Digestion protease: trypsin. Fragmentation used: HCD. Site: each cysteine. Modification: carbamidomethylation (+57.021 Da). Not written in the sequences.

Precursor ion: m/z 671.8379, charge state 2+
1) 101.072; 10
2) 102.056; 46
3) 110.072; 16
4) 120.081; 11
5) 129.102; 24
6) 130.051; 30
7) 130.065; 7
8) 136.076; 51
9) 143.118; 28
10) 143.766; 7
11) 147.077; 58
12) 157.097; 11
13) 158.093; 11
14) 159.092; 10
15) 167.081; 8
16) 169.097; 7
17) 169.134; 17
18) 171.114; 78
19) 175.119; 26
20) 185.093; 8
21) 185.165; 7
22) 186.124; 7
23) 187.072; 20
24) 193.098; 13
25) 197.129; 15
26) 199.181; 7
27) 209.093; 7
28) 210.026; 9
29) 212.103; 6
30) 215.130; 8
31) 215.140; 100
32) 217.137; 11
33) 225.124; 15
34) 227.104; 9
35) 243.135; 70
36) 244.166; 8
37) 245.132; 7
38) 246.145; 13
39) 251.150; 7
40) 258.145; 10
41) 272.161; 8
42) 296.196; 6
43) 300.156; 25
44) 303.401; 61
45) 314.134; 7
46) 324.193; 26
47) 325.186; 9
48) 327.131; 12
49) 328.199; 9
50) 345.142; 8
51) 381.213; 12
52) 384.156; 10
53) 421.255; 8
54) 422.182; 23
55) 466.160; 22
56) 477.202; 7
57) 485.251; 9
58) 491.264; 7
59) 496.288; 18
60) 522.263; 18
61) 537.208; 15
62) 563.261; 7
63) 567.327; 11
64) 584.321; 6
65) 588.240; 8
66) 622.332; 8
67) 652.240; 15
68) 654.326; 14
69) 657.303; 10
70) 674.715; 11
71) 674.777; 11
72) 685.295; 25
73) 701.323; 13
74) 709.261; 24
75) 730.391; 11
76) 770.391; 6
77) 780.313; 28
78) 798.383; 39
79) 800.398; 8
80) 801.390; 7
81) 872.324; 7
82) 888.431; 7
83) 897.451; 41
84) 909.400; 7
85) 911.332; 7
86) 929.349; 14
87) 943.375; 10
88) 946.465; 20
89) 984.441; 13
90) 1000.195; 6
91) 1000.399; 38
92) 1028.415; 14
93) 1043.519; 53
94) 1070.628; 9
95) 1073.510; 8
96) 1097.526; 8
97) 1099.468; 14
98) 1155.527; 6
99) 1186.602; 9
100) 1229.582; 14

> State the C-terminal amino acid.
Q (glutamine).

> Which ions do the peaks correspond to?
147.077 = y1 +Q, 246.145 = y2 +V, 496.288 = y4 +HL, 567.327 = y5 +A, 730.391 = y6 +Y, 946.465 = y8 +SE, 1043.519 = y9 +P, 522.263 = y9 2+, 1229.582 = y11 +GE, 171.114 = b2 +LG, 300.156 = b3 +E, 984.441 = b9, 1097.526 = b10 +L, 130.051 = y1-NH3, 1155.527 = y10-NH3, 143.118 = a2, 272.161 = a3, 314.134 = internal EPS, 421.255 = internal AHLV, 477.202 = internal PSEY, 485.251 = internal YAHL, 685.295 = internal PSEYAH, 101.072 = imm Q, 102.056 = imm E, 110.072 = imm H, 136.076 = imm Y

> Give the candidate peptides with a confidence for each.
LGEPSEYAHLVQ - 0.99

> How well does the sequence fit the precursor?
By calculation the m/z is 671.8355, which means an error of +3.5 ppm.

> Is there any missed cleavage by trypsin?
No missed cleavages.

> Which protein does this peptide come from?
3-hydroxyacyl-CoA dehydrogenase type-2 (scu, O18404), residues 221 to 232.

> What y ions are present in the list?
y1, y2, y4, y5, y6, y8, y9 and y11.